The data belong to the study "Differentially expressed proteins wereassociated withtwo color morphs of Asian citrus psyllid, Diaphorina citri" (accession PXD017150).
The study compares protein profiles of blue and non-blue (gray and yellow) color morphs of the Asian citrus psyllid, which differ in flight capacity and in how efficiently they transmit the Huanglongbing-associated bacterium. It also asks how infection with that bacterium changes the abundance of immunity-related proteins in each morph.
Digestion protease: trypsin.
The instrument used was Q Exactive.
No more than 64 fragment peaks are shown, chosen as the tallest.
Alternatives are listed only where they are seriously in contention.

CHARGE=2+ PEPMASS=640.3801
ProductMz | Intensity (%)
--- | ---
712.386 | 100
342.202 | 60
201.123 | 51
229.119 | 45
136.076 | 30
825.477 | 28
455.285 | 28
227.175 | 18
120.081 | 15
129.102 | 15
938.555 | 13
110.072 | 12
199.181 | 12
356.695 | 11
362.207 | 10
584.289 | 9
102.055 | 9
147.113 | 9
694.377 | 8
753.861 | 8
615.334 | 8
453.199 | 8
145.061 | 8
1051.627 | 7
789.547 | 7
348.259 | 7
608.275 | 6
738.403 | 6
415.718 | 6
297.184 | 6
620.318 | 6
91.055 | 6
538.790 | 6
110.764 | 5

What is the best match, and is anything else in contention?
* DIIIIPPEELK [very high]

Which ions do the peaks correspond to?
147.113 y_1 | 615.334 y_5 | 712.386 y_6 | 356.695 y_6(2+) | 825.477 y_7 | 938.555 y_8 | 1051.627 y_9 | 229.119 b_2 | 342.202 b_3 | 455.285 b_4 | 129.102 y_1-H2O | 694.377 y_6-H2O | 201.123 a_2 | 199.181 int(II-CO) | 227.175 int(II) | 453.199 int(PPEE) | 102.055 E immonium